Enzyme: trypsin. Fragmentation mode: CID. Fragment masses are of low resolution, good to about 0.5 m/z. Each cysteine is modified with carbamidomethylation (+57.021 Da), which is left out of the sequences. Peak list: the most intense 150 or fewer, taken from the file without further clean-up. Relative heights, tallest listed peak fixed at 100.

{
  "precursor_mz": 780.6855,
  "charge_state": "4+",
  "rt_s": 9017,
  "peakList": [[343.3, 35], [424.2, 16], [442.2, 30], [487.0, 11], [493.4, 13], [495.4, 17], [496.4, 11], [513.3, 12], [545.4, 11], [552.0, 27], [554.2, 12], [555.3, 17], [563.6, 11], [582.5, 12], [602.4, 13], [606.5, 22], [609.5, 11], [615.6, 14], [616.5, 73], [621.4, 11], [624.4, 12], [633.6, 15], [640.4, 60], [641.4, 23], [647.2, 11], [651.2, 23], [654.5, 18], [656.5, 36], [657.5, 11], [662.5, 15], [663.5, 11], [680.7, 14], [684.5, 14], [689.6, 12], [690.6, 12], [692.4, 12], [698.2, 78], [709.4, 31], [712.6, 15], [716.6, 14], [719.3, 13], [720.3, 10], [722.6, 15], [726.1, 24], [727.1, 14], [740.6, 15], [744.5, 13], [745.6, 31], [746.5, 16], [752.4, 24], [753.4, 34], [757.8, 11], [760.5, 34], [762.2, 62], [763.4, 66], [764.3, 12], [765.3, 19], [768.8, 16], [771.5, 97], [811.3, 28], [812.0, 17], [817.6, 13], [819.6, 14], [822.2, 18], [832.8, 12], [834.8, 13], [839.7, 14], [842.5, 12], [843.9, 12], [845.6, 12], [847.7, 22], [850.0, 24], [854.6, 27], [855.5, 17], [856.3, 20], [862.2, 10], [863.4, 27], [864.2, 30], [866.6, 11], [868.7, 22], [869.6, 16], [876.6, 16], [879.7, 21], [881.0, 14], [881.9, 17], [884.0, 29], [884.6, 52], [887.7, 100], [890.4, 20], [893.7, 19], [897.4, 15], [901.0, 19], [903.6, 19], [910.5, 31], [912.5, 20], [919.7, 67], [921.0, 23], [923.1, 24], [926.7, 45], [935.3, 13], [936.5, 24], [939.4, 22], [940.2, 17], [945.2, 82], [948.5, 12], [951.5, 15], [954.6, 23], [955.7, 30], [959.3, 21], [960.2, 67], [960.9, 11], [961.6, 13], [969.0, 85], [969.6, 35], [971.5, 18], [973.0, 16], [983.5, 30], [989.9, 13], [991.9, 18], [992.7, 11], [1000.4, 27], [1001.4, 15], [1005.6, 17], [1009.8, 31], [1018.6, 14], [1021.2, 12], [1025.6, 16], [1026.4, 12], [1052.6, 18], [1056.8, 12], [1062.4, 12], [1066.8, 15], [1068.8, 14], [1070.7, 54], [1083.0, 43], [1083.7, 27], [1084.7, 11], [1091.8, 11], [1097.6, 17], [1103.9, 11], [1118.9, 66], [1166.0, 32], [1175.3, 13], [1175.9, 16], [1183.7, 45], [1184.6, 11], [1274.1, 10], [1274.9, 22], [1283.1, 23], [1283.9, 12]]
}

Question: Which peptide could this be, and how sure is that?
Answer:
  IIK(+8.01)ENIQAALEYGAVDTVIDAIDTIVTSK(+8.01) [very strong]

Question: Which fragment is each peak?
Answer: y7 (771.5), b18++ (969.0), y18++ (945.2), b12++ (698.2), b11++ (616.5), b17++ (919.7), b21++ (1118.9), b14++ (762.2), y10 (1070.7), y8 (884.6), y11 (1183.7), b20++ (1083.0), y6 (656.5), y3 (343.3), y19++ (1009.8), y9 (955.7), b5 (606.5), y10-H2O (1052.6), y5 (555.3), b19++ (1025.6), b22++ (1175.3), y8-H2O (866.6), y6 M+1 (657.5), y11 M+1 (1184.6)

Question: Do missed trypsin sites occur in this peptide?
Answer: None present.

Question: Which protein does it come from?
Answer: Ribitol-5-phosphate cytidylyltransferase 1 (tarI1, Q99WW8), residues 121 to 149.

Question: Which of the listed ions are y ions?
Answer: y3, y5, y6, y7, y8, y9, y10, y11, y18 and y19.